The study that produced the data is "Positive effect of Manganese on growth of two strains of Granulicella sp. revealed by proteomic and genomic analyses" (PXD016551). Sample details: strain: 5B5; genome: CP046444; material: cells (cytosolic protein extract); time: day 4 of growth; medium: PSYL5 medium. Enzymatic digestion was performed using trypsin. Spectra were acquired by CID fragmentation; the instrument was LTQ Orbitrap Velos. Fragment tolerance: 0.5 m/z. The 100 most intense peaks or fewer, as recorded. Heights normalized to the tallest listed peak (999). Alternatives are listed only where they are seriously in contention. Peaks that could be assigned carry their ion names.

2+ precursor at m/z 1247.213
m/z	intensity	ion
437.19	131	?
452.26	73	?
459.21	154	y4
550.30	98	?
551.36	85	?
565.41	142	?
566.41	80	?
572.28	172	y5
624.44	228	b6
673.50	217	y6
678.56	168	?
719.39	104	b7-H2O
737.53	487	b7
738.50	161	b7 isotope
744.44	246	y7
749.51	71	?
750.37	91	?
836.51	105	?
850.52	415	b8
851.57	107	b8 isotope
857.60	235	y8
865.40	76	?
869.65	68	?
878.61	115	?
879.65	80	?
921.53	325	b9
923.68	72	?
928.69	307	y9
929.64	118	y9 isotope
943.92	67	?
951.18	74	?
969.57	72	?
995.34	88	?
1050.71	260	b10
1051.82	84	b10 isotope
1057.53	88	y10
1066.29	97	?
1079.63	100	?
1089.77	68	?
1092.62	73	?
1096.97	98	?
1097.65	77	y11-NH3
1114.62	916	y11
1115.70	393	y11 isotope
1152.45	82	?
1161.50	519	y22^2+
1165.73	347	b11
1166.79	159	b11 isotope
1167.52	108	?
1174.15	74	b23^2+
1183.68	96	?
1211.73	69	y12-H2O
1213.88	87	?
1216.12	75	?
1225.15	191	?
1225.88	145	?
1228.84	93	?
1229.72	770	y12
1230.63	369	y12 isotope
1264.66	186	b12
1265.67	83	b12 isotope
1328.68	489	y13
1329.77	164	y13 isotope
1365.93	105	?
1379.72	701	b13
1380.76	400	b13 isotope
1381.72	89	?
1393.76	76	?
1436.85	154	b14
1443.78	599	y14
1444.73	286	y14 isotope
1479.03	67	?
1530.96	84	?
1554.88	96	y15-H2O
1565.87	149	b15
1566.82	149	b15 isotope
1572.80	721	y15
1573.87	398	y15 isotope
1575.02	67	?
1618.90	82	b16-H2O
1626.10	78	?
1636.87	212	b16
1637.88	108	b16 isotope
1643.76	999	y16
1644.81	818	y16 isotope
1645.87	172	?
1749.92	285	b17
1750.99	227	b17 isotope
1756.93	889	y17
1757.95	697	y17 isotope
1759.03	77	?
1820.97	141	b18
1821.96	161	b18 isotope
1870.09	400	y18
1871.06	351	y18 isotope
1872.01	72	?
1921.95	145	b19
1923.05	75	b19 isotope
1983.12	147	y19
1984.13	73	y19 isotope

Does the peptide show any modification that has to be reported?
No reportable modification.

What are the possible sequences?
TAKPLIIIAEDVDGEALATLVVNK (almost certain, 99%)

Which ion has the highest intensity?
m/z 1643.76: y16, the last 16 residues (AEDVDGEALATLVVNK), charge 1+.

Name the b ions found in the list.
b6, b7, b8, b9, b10, b11, b12, b13, b14, b15, b16, b17, b18, b19 and b23.

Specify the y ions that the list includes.
y4, y5, y6, y7, y8, y9, y10, y11, y12, y13, y14, y15, y16, y17, y18, y19 and y22.